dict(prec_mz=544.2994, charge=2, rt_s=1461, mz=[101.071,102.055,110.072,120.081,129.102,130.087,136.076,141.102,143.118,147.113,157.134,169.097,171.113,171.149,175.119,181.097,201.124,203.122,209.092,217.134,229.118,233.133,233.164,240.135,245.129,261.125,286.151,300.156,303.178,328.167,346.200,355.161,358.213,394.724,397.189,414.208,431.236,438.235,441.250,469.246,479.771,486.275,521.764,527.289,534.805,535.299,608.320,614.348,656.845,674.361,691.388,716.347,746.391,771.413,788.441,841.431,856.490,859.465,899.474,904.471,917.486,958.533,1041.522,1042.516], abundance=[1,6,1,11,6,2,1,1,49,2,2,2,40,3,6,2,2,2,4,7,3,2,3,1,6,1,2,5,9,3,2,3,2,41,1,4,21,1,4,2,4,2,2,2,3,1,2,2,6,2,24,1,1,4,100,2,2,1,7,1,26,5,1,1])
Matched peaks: 175.119 y1; 303.178 y2; 431.236 y3; 691.388 y5; 346.200 y5 2+; 788.441 y6; 394.724 y6 2+; 917.486 y7; 171.113 b2; 300.156 b3; 286.151 y2-NH3; 414.208 y3-NH3; 527.289 y4-NH3; 674.361 y5-NH3; 771.413 y6-NH3; 899.474 y7-H2O; 143.118 a2; 201.124 internal VE-CO; 217.134 internal PF-CO; 229.118 internal VE; 245.129 internal PF; 358.213 internal PFL; 486.275 internal PFLQ; 101.071 imm Q; 102.055 imm E; 120.081 imm F
Possible sequences:
* AVEPFLQQR	0.99
Elemental formula: C49H78N14O14; Cleavages seen: 6 of 8; Source protein: DNA polymerase III delta' subunit (Amuc_0612, B2UPH2); Location: 81-89; Taxon: Akkermansia muciniphila; Residues whose order the peaks leave open: A1-V2, F5-L6

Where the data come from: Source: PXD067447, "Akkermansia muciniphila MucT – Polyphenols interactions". The sample analysed here came from Akkermansia muciniphila ATCC BAA-835. Sample conditions: strain: MucT (ATCC BAA-835); material: cells; medium: basal medium; treatment: vehicle control; time: 12 h. Proteolysis was carried out with trypsin. The fragmentation method was HCD, and the measurements were made on Orbitrap Exploris 480.